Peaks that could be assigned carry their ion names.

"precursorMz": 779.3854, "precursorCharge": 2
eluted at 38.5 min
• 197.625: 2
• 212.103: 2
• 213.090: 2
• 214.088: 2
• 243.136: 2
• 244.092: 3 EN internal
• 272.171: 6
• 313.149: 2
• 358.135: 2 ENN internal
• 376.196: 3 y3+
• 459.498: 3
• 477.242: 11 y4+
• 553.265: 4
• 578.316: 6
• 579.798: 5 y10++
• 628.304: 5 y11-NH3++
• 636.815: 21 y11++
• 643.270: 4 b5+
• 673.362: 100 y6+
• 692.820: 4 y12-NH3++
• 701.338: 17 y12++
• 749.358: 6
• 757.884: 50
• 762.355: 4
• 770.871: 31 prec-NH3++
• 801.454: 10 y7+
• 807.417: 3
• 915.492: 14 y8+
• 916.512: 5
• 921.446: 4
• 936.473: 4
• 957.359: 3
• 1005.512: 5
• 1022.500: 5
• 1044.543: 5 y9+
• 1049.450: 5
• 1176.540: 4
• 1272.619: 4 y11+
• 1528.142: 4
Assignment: (carb)-LENNENKPVTNSR
Match probability: 99%
Mods: carbamylation on the N-terminus; Molecular formula: C62H104N22O25; Theoretical neutral mass: 1556.7543 Da; Error: +1.3 ppm; Matched intensity: 64%; Backbone bonds with an ion: 9 of 12; Observed mass: 1556.756 Da; Order taken from the database: P8-V9, N11-R13

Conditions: The biological source of the sample is Homo sapiens. Sample details: run type: fraction series; material: cell lysate tryptic digest; method: 2D SCX-RP UHPLC-MS/MS, long gradients; fraction: SCX 10 mM salt step. The peptides come from proteins digested with trypsin. The method of fragmentation was HCD.